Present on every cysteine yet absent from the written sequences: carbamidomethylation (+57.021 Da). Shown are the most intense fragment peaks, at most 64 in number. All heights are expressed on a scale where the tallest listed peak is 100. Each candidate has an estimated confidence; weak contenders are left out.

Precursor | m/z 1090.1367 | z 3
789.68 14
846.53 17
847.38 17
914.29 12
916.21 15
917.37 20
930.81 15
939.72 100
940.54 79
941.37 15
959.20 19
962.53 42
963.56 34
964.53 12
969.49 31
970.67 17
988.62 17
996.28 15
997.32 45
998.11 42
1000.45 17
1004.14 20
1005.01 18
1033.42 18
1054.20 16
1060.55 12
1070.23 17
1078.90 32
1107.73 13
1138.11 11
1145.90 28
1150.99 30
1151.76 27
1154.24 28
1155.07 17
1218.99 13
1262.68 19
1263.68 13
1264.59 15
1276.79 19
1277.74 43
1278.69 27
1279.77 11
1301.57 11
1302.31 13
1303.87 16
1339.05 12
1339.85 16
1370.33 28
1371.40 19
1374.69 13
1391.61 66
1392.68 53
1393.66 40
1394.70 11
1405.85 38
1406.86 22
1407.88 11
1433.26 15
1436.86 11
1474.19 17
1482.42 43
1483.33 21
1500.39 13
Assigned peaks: [(789.68, "b15++ or y14++"), (846.53, "b16++ or y15++"), (939.72, "y17++ or b17++"), (962.53, "y9+"), (969.49, "b9+"), (970.67, "b9+ 13C"), (997.32, "y18++"), (1004.14, "b18++"), (1150.99, "y21++"), (1154.24, "b21++"), (1262.68, "y12+"), (1263.68, "y12+ 13C"), (1276.79, "b12+"), (1303.87, "b25++"), (1339.05, "b26++"), (1374.69, "y13-NH3+ or b13-NH3+"), (1391.61, "y13+ or b13+")]
What it could be:
#1 ATVSGDHWDHGLN[Deamidated]GENWEGKDGAGNAWVCK [65%]
Measured neutral mass: 3267.388 Da

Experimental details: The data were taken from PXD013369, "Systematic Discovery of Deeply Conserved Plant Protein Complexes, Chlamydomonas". Organism of origin: Chlamydomonas reinhardtii. Recorded for this sample: run type: fraction series; strain: UTEX 2337 (cell wall-less); material: whole cells; extract: nuclear extract (CelLytic PN kit); method: size exclusion fractionation (BioSep-SEC-s4000), Orbitrap Fusion; fraction: 34. The peptides result from digestion with trypsin. Low-resolution MS/MS; allow 0.5 m/z on fragment masses.